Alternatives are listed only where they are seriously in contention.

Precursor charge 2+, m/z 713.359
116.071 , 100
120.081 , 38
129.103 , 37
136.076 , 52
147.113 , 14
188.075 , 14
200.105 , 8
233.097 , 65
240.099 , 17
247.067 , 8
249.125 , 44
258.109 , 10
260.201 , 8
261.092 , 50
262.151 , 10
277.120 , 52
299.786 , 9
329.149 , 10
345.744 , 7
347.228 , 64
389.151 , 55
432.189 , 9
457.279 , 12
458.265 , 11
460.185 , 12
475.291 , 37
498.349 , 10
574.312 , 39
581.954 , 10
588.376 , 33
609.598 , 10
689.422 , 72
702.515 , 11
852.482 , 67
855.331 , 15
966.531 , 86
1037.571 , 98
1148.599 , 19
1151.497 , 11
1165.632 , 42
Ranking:
1. MEQANYTIQSLK, probability 0.99
Monoisotopic mass: 1424.6970 Da; Bond coverage: 10 of 11; Protein: Charged multivesicular body protein 5 (CHMP5, Q9NZZ3); Observed mass: 1424.703 Da; Order taken from the database: M1-E2
Annotated peaks: 147.113 -> y1, 260.201 -> y2, 347.228 -> y3, 475.291 -> y4, 588.376 -> y5, 689.422 -> y6, 852.482 -> y7, 966.531 -> y8, 1037.571 -> y9, 1165.632 -> y10, 261.092 -> b2, 389.151 -> b3, 460.185 -> b4, 129.103 -> y1-H2O, 457.279 -> y4-H2O, 458.265 -> y4-NH3, 1148.599 -> y10-NH3, 574.312 -> y10-H2O 2+, 233.097 -> a2, 200.105 -> int(QA), 240.099 -> int(EQ-H2O), 258.109 -> int(EQ), 329.149 -> int(EQA), 136.076 -> imm(Y)

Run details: Origin (species): Homo sapiens. Fragmentation technique: HCD.